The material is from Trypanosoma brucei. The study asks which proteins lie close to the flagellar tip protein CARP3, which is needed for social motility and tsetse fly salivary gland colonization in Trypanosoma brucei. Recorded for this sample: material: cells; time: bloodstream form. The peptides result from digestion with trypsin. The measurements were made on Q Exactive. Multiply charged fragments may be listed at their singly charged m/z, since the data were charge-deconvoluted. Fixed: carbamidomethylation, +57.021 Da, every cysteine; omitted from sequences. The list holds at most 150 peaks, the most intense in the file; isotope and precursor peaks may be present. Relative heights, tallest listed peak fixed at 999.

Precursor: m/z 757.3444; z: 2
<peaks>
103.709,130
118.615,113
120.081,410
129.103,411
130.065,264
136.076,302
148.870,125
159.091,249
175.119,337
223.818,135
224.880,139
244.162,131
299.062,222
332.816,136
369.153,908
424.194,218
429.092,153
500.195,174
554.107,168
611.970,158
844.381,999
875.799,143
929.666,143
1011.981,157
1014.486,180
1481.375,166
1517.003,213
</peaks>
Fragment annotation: y1 +R 175.12, y6 844.38, y8 +AV 1014.49, b3 +(pyro)-QWA 369.15, b4 +M 500.20, immonium F 120.08, immonium Y 136.08, immonium W 159.09
Top hit: (pyro)-QWAMAVTEEFYR
Certainty: 90%
Theoretical neutral mass: 1512.6708 Da | Matched intensity: 52% | Bond coverage: 4 of 11 | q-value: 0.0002 | Neutral mass: 1512.674 Da